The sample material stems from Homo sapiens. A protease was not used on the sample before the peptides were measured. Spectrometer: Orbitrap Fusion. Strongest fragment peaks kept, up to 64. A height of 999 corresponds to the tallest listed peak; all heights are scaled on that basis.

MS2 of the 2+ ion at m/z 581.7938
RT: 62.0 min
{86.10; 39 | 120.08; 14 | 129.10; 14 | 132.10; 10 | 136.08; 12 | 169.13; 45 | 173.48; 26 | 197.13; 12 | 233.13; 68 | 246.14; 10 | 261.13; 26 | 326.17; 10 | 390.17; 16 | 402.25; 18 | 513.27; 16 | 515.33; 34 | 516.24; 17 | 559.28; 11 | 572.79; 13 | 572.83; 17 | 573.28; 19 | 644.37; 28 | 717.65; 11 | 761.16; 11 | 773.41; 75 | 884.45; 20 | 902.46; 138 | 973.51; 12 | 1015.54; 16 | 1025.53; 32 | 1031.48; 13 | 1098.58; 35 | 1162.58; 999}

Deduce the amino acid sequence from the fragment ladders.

With a charge of 2+, the precursor at m/z 581.7938 amounts to 1161.573 Da as a neutral molecule.

y-ion ladder, read starting at the C-terminus, from H2O plus a proton (19.018):
y1 132.10: +113.08 = L/I
y2 246.14: +114.04 = N
y3 402.25: +156.11 = R
y4 515.33: +113.08 = L/I
y5 644.37: +129.04 = E
y6 773.41: +129.04 = E
y7 902.46: +129.05 = E
y8 1015.54: +113.08 = L/I
MH+ exceeds the last y ion by 147.04, corresponding to M(+15.99)

b series read N-terminus first; origin at a proton (1.007):
b2 261.13: +260.12 = a gap that fits L/I + M(+15.99), or P + Y (order open)
b3 390.17: +129.04 = E
b 1031.48: +641.31 = an unread stretch
Subtract the last b ion from the whole peptide (MH+, less water): 113.09 = L/I

The sequence assigned to this spectrum is M[+15.9949]LEEELRNL, and its computed mass is 1161.570 Da. Caveat: nothing in these steps tells L from I.

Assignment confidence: very high
Fragment ions: 1162.58 p | 902.46 y7 | 773.41 y6 | 233.13 a2 | 86.10 imm. L/I | 515.33 y4 | 644.37 y5 | 261.13 b2 | 884.45 y7-18 | 573.28 p-17^2 | 402.25 y3 | 516.24 b8^2 | 390.17 b3 | 1015.54 y8 | 572.79 p-18^2 | 1031.48 b8 | 197.13 b2-64 | 132.10 y1 | 246.14 y2 | 326.17 b3-64